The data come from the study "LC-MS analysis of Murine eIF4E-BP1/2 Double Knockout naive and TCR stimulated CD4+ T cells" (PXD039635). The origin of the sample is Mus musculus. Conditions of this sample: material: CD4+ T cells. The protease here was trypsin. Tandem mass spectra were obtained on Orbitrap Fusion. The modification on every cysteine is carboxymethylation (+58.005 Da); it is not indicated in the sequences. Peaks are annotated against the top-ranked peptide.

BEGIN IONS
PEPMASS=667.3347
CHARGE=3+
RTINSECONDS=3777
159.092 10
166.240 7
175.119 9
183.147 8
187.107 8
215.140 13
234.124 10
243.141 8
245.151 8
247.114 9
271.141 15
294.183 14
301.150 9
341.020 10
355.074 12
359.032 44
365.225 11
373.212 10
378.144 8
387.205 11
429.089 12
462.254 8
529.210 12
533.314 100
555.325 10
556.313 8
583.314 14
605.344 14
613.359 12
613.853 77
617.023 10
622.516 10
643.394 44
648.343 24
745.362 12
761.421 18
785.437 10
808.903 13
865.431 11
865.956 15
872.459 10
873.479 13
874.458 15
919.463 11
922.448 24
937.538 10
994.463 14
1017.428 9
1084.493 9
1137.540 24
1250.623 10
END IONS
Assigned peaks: 294.18 (y2) | 365.23 (y3) | 533.31 (y5) | 648.34 (y6) | 761.42 (y7) | 922.45 (y8) | 1137.54 (y11) | 1250.62 (y12) | 808.90 (y16 2+) | 865.43 (y17 2+) | 271.14 (b3) | 243.14 (a3) | 387.21 (int PAAF)
Ranked matches:
#1 AAQIGAHTLSGACLDPAAFK 99%
PTMs: only the fixed ones | Elemental formula: C87H138N24O28S | Monoisotopic mass: 1998.9833 Da | Error: -0.5 ppm | Matched intensity: 35% | Bond coverage: 10 of 19 | From protein: Electron transfer flavoprotein-ubiquinone oxidoreductase, mitochondrial (Etfdh, Q921G7) | Species: Mus musculus